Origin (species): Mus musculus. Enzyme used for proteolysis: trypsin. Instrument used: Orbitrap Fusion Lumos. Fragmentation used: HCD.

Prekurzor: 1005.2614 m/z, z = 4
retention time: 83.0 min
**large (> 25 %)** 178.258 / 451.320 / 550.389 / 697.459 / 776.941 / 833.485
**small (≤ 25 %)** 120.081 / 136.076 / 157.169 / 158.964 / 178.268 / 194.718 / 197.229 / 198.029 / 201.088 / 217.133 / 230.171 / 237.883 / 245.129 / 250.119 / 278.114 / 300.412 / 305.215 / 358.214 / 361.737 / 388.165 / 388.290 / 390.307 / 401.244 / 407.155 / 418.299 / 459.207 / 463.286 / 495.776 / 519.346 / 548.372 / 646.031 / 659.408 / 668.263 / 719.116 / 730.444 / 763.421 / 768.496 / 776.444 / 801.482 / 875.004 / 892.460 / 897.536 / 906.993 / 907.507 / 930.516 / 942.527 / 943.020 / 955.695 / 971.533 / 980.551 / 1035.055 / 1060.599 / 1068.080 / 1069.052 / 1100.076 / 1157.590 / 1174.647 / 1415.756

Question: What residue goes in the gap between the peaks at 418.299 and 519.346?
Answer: Gap 101.047: threonine (T), residue mass 101.048.

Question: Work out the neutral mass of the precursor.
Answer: That works out to 4017.016 Da: (m/z − 1.00728) × 4.

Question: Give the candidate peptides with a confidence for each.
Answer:
1. [TMTpro]-LTEDEVEK[TMTpro]LM[Oxidation]AGQEDSNGC[Carbamidomethyl]INYEAFVK[TMTpro] (confidence 99%)

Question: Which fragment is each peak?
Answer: 451.320 is y1; 550.389 is y2; 697.459 is y3; 768.496 is y4; 897.536 is y5; 1060.599 is y6; 1174.647 is y7; 418.299 is b1; 519.346 is b2; 763.421 is b4; 892.460 is b5; 776.941 is b8++; 833.485 is b9++; 906.993 is b10++; 942.527 is b11++; 1035.055 is b13++; 390.307 is a1; 201.088 is EA internal; 250.119 is NY-CO internal; 278.114 is NY internal; 388.165 is C[Carbamidomethyl]IN internal; 407.155 is NYE internal; 120.081 is imm(F); 136.076 is imm(Y); 305.215 is tag ion; 943.020 is b11++ isotope

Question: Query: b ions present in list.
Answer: b1, b2, b4, b5, b8, b9, b10, b11 and b13.

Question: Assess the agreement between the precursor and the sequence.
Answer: -0.1 ppm, based on a calculated m/z of 1005.2615.